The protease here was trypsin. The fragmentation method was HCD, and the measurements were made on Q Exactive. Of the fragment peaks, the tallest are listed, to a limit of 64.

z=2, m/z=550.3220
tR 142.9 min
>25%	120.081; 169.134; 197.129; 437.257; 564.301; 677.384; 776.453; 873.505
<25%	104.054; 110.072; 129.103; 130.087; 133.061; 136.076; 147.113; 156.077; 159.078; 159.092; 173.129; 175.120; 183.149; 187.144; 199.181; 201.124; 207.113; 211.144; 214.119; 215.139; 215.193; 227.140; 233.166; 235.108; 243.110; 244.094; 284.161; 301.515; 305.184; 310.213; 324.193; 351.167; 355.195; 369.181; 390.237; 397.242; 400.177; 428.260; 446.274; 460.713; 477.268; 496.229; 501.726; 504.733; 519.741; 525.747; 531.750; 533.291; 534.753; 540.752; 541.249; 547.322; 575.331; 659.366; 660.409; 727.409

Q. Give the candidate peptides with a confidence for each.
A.
  [+42.0106]-ALPVLSSSGVK: 99%

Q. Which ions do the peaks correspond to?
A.
129.103 → y1-H2O
130.087 → y1-NH3
147.113 → y1
169.134 → internal-PV-CO
173.129 → internal-LS-CO
183.149 → internal-LP-CO
197.129 → internal-PV
201.124 → internal-LS
211.144 → internal-LP
227.140 → b2
310.213 → internal-LPV
324.193 → b3
390.237 → y4
437.257 → y9++
477.268 → y5
564.301 → y6
677.384 → y7
776.453 → y8
873.505 → y9

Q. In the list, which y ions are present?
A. y1, y4, y5, y6, y7, y8 and y9.

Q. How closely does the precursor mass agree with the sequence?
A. m/z calculated: 550.3215. Resulting error: +0.9 ppm.

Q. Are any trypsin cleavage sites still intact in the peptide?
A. No, none.